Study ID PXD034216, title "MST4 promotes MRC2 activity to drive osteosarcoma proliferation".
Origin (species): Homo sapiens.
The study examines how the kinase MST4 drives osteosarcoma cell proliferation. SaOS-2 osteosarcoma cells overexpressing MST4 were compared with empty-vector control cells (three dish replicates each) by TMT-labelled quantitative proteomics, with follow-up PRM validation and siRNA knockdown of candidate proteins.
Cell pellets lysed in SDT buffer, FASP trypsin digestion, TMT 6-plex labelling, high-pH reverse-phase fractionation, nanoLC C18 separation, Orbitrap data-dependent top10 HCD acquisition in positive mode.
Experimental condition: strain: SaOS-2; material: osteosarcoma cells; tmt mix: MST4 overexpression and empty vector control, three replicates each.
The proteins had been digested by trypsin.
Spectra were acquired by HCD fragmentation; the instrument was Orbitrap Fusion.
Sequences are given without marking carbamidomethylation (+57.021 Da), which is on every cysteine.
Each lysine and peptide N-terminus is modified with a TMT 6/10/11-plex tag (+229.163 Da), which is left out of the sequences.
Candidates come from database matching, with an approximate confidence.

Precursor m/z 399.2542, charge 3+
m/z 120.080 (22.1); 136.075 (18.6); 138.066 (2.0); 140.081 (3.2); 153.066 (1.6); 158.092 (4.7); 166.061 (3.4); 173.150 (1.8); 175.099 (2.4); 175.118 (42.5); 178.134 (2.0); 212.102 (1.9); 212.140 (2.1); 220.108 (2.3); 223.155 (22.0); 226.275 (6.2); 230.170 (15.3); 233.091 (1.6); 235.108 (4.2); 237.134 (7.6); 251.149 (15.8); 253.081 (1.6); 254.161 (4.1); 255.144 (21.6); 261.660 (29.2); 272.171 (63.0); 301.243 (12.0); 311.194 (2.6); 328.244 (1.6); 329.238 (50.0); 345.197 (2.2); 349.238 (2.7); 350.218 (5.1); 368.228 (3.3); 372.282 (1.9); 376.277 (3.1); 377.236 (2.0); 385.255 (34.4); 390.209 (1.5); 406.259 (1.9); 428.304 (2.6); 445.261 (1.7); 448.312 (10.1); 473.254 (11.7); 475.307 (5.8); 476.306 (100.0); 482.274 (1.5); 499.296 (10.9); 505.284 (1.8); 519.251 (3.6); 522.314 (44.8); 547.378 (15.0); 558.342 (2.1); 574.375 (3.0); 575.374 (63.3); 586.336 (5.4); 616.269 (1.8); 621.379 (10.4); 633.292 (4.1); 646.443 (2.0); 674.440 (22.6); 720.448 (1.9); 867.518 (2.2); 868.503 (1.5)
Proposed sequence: VFVVHIPR
Match confidence: 0.99
Modifications: only the fixed ones | Molecular formula: C55[13C]4H95N14[15N]O11 | Theoretical neutral mass: 1194.7440 Da | Taxon: Homo sapiens | Precursor neutral mass: 1194.741 Da | Order not fixed by the main ion series: none
Peak annotations:
476.306  b2
575.374  b3
272.171  y2
329.238  b1
522.314  y4
175.118  y1
385.255  y3
261.660  y4 2+
674.440  b4
120.080  imm(F)
223.155  internal HI-CO
255.144  y2-NH3
251.149  internal HI
230.170  intact tag
547.378  a3
301.243  a1
621.379  y5
448.312  a2
237.134  internal VH
350.218  internal VHI
158.092  y1-NH3
254.161  y2-H2O
368.228  y3-NH3
311.194  y5 2+
867.518  y7
646.443  a4
720.448  y6
505.284  y4-NH3